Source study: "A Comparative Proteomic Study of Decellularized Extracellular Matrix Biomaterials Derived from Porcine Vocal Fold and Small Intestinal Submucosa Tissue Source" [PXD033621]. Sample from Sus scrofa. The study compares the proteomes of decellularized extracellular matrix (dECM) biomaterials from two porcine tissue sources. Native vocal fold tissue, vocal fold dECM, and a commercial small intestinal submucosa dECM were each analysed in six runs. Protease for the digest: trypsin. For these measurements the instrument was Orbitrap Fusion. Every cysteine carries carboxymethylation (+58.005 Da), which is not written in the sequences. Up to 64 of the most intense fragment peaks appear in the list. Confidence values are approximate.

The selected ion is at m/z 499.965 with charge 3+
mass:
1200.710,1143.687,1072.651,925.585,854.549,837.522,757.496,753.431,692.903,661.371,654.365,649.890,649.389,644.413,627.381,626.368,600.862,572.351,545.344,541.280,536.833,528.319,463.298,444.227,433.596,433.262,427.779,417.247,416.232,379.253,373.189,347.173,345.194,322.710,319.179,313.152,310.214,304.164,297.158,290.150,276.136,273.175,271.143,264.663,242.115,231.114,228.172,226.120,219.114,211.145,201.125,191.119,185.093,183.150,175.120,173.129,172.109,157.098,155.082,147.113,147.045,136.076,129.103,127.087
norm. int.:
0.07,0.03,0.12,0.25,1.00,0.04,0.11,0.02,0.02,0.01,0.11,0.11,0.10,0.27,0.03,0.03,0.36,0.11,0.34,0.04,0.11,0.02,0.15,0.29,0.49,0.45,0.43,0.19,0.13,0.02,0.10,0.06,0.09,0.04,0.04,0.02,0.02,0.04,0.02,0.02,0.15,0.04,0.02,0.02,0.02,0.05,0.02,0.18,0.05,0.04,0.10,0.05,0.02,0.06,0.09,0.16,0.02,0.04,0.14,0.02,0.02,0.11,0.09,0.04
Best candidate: ISPGAFAPLVKLER
Match probability: 99%
PTMs: none
Formula: C70H116N18O18
Calculated mass: 1496.8715 Da
Cleavages seen: 13 of 13
Peak annotations: 127.087 -> internal PG-CO | 155.082 -> internal PG | 157.098 -> internal SP-CO | 173.129 -> a2 | 175.120 -> y1 | 183.150 -> internal PL-CO | 185.093 -> internal SP | 191.119 -> internal AF-CO | 201.125 -> b2 | 211.145 -> internal PL | 219.114 -> internal AF | 226.120 -> internal PGA | 228.172 -> internal VK | 242.115 -> internal SPG | 264.663 -> y4-NH3++ | 273.175 -> y4++ | 276.136 -> internal GAF | 290.150 -> internal AFA | 304.164 -> y2 | 310.214 -> internal PLV | 313.152 -> internal SPGA | 322.710 -> y5++ | 347.173 -> internal GAFA | 373.189 -> internal PGAF | 379.253 -> y6++ | 417.247 -> y3 | 427.779 -> y7++ | 433.262 -> y12+++ | 433.596 -> y12+++ isotope | 444.227 -> internal PGAFA | 463.298 -> y8++ | 528.319 -> y4-NH3 | 536.833 -> y9++ | 541.280 -> internal PGAFAP | 545.344 -> y4 | 572.351 -> y10++ | 600.862 -> y11++ | 627.381 -> y5-NH3 | 644.413 -> y5 | 649.389 -> y12++ | 649.890 -> y12++ isotope | 692.903 -> y13++ | 757.496 -> y6 | 837.522 -> y7-NH3 | 854.549 -> y7 | 925.585 -> y8 | 1072.651 -> y9 | 1143.687 -> y10 | 1200.710 -> y11